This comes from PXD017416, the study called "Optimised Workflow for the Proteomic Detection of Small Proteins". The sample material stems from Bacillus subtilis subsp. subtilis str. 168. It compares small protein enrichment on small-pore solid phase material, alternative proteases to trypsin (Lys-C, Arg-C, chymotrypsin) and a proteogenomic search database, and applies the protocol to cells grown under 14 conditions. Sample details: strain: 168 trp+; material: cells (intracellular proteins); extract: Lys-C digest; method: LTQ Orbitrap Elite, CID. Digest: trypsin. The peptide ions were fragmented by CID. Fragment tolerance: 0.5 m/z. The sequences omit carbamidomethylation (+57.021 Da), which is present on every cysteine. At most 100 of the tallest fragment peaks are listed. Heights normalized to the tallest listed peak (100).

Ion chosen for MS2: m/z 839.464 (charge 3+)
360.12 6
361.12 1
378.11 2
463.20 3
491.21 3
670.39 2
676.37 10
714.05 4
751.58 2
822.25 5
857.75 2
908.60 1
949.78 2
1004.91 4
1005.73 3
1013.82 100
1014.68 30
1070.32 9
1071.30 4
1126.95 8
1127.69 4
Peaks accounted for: 822.25: y(16)^2, 857.75: y(17)^2, 1013.82: y(20)^2, 676.37: y(20)^3, 1070.32: y(21)^2, 1126.95: y(22)^2, 378.11: b(3), 491.21: b(4), 908.60: y(8)-H2O, 360.12: b(3)-H2O, 463.20: a(4), 361.12: b(3)-H2O M+1
Ranking: {"YTLLPNTAGASTAEEAVRIARLAK": "strong, 90%"}
Mods: none
Chemical formula: C110H186N32O35
Matched intensity: 73%
Cleavages seen: 5 of 23
Source protein: Thiazole synthase (thiG, O31618)
Species: Bacillus subtilis
Precursor neutral mass: 2515.370 Da
Stretches of unproven order: Y1-T2, P5-T7, G9-K24